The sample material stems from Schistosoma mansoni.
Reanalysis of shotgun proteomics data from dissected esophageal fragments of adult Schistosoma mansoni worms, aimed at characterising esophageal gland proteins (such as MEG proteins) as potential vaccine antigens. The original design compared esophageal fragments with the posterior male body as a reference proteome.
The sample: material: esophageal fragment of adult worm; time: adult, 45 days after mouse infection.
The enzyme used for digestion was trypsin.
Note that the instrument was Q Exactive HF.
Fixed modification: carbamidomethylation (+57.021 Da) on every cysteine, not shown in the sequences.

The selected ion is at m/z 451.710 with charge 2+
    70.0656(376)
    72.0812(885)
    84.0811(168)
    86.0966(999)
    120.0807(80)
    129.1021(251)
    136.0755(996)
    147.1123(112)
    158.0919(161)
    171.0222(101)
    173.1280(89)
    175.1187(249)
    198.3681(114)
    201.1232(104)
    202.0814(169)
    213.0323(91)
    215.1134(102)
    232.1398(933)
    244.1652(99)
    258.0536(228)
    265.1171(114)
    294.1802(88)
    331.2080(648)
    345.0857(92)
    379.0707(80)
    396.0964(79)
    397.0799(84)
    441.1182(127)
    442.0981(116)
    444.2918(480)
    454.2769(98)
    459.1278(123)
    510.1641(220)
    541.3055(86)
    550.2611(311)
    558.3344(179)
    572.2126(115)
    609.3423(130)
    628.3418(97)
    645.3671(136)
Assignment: CN[-17.0265]SNLVGR
Match confidence: 90%
Elemental formula: C35H59N13O13S; Calculated mass: 901.4076 Da; Matched intensity: 61%
Marked peaks: {"175.1187": "y1", "232.1398": "y2", "331.2080": "y3", "444.2918": "y4", "558.3344": "y5", "645.3671": "y6", "258.0536": "b2", "345.0857": "b3", "459.1278": "b4", "572.2126": "b5", "158.0919": "y1-NH3", "215.1134": "y2-NH3", "541.3055": "y5-NH3", "628.3418": "y6-NH3", "441.1182": "b4-H2O", "442.0981": "b4-NH3", "202.0814": "internal SN", "72.0812": "imm V", "86.0966": "imm L/I"}